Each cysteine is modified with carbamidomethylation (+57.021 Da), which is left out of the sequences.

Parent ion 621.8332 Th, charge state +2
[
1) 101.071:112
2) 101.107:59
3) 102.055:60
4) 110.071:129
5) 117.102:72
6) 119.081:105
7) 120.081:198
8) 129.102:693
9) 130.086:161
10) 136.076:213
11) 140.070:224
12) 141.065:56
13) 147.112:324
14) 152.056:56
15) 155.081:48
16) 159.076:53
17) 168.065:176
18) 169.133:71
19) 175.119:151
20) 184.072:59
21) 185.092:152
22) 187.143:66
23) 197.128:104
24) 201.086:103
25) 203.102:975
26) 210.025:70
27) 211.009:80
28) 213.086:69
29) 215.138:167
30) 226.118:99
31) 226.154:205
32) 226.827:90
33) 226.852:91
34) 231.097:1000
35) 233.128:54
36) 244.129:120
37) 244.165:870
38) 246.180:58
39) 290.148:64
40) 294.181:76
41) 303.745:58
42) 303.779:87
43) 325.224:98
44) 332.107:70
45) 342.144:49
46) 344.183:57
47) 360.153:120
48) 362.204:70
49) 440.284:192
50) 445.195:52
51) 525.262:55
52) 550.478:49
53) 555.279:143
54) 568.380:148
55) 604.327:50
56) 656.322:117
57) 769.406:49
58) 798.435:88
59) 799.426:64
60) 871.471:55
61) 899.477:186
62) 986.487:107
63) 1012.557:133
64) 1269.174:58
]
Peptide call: TELTDDKPVPK (0.99)
Elemental formula: C54H91N13O20
Calculated monoisotopic mass: 1241.6503 Da
Precursor error: +1.2 ppm
Bonds covered: 7 of 10
Protein match: Probable isoaspartyl peptidase/L-asparaginase CG7860 (CG7860, Q9VXT7)
Location: 171-181
Organism: Drosophila melanogaster
Measured neutral mass: 1241.652 Da
Order not fixed by the main ion series: T1-E2, P8-V9
Ion assignments:
101.11 immonium K
102.06 immonium E
129.10 y1-H2O
130.09 y1-NH3
147.11 y1
169.13 internal PV-CO
187.14 internal LT-CO
197.13 internal PV
203.10 a2
213.09 b2-H2O
215.14 internal LT
226.15 y2-H2O
231.10 b2
244.13 internal DK
244.17 y2
294.18 internal PVP
325.22 y3-H2O
332.11 internal TDD
344.18 b3
440.28 y4
568.38 y5
798.44 y7
899.48 y8
1012.56 y9

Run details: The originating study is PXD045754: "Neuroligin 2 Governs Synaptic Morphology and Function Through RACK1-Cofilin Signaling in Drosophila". Sampled organism(s): Drosophila melanogaster. Sample details: extract: affinity pull-down. Cleavage enzyme: trypsin. Tandem mass spectra were obtained on Q Exactive by means of HCD fragmentation.